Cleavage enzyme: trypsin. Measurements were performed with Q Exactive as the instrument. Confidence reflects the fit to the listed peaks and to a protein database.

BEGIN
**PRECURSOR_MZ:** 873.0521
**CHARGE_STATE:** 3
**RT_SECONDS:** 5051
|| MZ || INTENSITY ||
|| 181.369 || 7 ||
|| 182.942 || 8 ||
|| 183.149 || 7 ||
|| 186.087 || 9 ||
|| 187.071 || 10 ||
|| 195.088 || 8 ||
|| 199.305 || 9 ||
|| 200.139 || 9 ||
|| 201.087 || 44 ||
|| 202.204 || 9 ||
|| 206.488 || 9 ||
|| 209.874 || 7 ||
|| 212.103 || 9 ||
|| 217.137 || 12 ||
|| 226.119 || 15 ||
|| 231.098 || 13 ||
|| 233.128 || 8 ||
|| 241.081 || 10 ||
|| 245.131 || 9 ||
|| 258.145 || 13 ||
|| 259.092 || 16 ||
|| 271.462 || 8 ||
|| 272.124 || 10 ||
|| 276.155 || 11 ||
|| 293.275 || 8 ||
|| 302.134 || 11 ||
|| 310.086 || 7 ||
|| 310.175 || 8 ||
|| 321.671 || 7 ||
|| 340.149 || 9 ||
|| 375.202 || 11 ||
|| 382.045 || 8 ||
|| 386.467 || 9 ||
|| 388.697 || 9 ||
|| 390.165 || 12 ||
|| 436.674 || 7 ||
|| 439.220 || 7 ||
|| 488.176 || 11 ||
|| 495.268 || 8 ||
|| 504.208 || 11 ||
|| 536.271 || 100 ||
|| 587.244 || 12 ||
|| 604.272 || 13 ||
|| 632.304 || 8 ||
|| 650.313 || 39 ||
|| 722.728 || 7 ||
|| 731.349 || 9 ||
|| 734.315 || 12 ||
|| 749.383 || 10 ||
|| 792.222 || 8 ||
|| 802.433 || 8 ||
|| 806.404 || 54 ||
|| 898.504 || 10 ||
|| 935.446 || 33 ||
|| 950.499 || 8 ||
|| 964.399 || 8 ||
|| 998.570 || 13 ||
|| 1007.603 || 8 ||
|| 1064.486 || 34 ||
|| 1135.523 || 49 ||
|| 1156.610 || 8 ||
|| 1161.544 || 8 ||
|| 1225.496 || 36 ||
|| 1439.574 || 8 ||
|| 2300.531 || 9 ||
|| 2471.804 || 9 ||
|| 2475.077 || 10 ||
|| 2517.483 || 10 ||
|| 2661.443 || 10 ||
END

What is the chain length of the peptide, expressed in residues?
Its length is 23 residues.

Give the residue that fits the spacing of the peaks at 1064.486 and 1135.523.
A difference of 71.037 is observed; it matches alanine (A), residue mass 71.037.

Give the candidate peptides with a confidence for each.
{"FGEGNVFTEEDWAAEEGVNPYEK": "99%"}

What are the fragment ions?
187.071 int(GE); 201.087 int(AE); 212.103 int(NP); 231.098 int(TE); 241.081 int(EE-H2O); 258.145 y2-H2O+; 259.092 int(EE); 272.124 int(AAE); 276.155 y2+; 390.165 int(PYE); 439.220 y3+; 488.176 b5-NH3+; 504.208 int(NPYE); 536.271 y4+; 587.244 b6-NH3+; 604.272 b6+; 632.304 y5-H2O+; 650.313 y5+; 734.315 b7-NH3+; 749.383 y6+; 806.404 y7+; 935.446 y8+; 964.399 b9-NH3+; 1064.486 y9+; 1135.523 y10+; 1225.496 b11+